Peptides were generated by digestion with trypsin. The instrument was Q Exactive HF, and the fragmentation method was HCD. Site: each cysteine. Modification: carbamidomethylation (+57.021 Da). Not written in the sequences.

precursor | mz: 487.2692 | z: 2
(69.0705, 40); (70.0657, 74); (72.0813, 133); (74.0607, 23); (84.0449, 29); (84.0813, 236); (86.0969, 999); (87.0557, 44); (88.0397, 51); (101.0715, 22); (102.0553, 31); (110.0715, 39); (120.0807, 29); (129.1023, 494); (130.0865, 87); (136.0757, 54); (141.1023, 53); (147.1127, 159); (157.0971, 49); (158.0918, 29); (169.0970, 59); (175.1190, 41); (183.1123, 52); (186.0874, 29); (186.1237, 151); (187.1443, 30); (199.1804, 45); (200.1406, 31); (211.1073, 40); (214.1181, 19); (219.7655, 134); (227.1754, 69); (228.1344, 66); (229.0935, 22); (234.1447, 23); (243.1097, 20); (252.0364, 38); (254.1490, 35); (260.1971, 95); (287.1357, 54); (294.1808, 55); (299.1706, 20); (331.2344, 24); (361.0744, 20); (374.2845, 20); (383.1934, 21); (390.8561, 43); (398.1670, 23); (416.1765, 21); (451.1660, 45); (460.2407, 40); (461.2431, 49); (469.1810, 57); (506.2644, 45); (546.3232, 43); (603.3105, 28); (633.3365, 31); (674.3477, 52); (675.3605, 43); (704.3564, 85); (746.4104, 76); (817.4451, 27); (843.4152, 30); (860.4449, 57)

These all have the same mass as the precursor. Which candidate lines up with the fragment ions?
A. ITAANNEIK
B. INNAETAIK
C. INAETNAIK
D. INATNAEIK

C - INAETNAIK.

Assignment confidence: 99%
Peak labels: 86.0969 is immonium L/I; 129.1023 is y1-H2O; 84.0813 is immonium K-NH3; 147.1127 is y1; 260.1971 is y2; 130.0865 is y1-NH3; 746.4104 is y7; 228.1344 is b2; 860.4449 is y8; 287.1357 is int(TNA); 87.0557 is immonium N; 675.3605 is y6; 546.3232 is y5; 211.1073 is b2-NH3; 200.1406 is a2; 102.0553 is immonium E; 843.4152 is y8-NH3; 84.0449 is immonium E-H2O; 331.2344 is y3; 74.0607 is immonium T; 416.1765 is int(NAET); 299.1706 is b3